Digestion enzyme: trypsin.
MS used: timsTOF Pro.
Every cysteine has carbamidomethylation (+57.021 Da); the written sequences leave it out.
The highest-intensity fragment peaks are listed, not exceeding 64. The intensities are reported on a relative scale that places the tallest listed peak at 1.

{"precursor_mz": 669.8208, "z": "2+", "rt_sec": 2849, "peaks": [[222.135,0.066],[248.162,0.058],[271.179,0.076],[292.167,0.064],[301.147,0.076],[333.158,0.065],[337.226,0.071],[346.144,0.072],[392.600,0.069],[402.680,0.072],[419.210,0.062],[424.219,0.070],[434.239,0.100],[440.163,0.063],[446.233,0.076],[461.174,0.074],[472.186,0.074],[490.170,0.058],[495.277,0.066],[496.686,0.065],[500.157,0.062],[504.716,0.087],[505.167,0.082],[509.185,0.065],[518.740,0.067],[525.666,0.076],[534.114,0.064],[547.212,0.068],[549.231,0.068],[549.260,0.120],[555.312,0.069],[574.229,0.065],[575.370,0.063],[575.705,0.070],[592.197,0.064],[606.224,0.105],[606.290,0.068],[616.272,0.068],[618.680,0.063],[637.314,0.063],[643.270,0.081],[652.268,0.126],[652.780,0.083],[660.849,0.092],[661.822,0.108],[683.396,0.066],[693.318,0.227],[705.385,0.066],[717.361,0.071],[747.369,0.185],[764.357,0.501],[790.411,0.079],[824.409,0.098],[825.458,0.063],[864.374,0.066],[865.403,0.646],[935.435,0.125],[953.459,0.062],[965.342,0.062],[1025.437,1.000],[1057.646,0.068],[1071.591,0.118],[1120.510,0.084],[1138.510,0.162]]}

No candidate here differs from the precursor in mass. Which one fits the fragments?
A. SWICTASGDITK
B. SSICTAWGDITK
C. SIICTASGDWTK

Best fit: C
b and y ions matched in the spectrum: 1 for A, 4 for B and 9 for C.

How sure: confident
Peaks accounted for: y2 = 248.16, y3 = 434.24, y9-NH3^2 = 504.72, y4 = 549.26, y5 = 606.29, y6 = 693.32, y7 = 764.36, y8 = 865.40, y9 = 1025.44, y10-H2O = 1120.51, y10 = 1138.51